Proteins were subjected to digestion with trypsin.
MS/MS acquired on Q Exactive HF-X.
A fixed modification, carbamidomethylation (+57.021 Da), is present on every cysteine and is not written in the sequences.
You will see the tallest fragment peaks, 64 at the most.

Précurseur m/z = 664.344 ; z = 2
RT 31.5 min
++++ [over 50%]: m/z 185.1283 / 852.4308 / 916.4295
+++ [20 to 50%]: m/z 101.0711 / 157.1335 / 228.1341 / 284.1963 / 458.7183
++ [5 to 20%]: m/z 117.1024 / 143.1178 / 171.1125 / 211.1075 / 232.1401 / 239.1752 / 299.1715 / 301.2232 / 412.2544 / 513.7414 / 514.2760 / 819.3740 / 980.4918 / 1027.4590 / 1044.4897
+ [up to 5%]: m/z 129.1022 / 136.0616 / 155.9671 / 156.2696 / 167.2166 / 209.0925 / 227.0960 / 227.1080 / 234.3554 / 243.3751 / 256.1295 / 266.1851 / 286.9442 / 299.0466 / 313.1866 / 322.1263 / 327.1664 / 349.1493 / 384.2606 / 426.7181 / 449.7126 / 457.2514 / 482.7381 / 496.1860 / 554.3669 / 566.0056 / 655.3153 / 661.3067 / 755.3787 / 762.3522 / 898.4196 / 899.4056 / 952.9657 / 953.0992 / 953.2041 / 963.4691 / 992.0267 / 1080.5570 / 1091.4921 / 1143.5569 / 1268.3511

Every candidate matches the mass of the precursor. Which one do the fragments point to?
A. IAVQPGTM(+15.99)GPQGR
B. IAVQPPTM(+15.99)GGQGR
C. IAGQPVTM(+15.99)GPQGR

Candidate A, IAVQPGTM(+15.99)GPQGR. Matched fragment ions of the b and y series: 13 for A, 9 for B and 7 for C.

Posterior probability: 99%
Peak identities: 101.0711 (Q immonium); 143.1178 (int(AV-CO)); 157.1335 (a2); 171.1125 (int(AV)); 185.1283 (b2); 228.1341 (int(VQ)); 232.1401 (y2); 256.1295 (int(PGT)); 266.1851 (b3-H2O); 284.1963 (b3); 299.1715 (int(AVQ)); 384.2606 (a4); 412.2544 (b4); 426.7181 (y9-CH4SO++); 449.7126 (y9-H2O++); 457.2514 (y4); 458.7183 (y9++); 513.7414 (y10-H2O++); 514.2760 (y5); 661.3067 (y6); 755.3787 (y8-CH4SO); 762.3522 (y7); 819.3740 (y8); 852.4308 (y9-CH4SO); 898.4196 (y9-H2O); 899.4056 (y9-NH3); 916.4295 (y9); 980.4918 (y10-CH4SO); 1027.4590 (y10-NH3); 1044.4897 (y10); 1143.5569 (y11)